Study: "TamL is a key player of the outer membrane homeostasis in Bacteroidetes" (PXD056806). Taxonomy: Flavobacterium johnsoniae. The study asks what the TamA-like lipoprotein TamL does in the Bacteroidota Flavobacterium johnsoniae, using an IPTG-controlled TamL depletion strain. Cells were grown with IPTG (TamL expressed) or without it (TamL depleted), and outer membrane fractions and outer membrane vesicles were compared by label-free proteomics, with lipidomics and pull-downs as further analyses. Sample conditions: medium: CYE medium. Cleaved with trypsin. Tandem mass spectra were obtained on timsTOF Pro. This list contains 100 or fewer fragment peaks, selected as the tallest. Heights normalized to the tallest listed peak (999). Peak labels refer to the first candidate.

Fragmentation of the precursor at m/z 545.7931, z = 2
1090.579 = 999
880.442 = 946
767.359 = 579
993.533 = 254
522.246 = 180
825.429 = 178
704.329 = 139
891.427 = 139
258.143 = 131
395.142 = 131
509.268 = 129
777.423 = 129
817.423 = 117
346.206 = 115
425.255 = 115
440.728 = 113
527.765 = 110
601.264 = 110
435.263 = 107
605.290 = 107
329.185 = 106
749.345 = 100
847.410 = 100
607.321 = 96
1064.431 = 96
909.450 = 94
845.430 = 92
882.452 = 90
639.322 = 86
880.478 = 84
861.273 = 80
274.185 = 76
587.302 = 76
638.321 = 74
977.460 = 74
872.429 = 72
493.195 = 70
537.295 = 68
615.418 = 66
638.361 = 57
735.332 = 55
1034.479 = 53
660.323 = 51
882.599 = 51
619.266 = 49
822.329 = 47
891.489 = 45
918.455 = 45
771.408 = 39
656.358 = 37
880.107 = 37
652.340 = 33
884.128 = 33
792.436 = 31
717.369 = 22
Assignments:
p	1090.579
y7	880.442
y6	767.359
y8	993.533
y2-NH3	258.143
y4	509.268
y3	346.206
y7²⁺	440.728
b4-H2O	435.263
y3-NH3	329.185
y6-H2O	749.345
y5	638.321
EEYA internal	493.195
Rank 1: PIIEEYAQK - 99%
Molecular formula: C50H79N11O16 | Calculated mass: 1089.5706 Da | Precursor error: +0.9 ppm | Share of listed intensity explained: 52% | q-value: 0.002 | Peptide ends: one end was not made by the enzyme